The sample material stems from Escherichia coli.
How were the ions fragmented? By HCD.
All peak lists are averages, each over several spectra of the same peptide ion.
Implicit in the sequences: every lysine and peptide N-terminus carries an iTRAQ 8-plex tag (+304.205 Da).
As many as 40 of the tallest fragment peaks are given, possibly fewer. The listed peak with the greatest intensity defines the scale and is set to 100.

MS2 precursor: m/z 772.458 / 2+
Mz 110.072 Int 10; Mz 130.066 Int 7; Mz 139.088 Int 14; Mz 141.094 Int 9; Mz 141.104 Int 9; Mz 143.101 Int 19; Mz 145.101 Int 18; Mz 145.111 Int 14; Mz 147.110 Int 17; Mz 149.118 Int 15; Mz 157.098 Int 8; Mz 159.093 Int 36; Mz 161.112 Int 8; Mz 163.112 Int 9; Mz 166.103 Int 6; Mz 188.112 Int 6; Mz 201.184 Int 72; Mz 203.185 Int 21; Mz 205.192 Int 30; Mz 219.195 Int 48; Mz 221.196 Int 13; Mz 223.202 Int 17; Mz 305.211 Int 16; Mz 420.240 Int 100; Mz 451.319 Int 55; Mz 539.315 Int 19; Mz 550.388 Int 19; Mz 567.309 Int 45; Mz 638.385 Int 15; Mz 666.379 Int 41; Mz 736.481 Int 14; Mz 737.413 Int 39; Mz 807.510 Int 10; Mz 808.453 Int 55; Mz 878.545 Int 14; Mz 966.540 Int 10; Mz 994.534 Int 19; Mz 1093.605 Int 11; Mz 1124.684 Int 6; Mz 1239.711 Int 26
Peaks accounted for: y1 +K 451.319; y2 +V 550.388; y3 +W 736.481; y4 +A 807.510; y5 +A 878.545; y7 +FV 1124.684; b1 +D 420.240; b2 +F 567.309; b3 +V 666.379; b4 +A 737.413; b5 +A 808.453; b6 +W 994.534; b7 +V 1093.605; a2 539.315; a3 638.385; a6 966.540; immonium W 159.093; intact tag 305.211
Plausible peptides:
1) DFVAAWVK (confident)
PTMs: only the fixed ones
Molecular formula: C60[13C]14H114N16[15N]2O17
Monoisotopic mass: 1542.9020 Da
Explained intensity: 57%
Backbone bonds with an ion: 7 of 7
From protein: Catalase-peroxidase (katG, P13029)
Location: 709-716
Protein's organism: Escherichia coli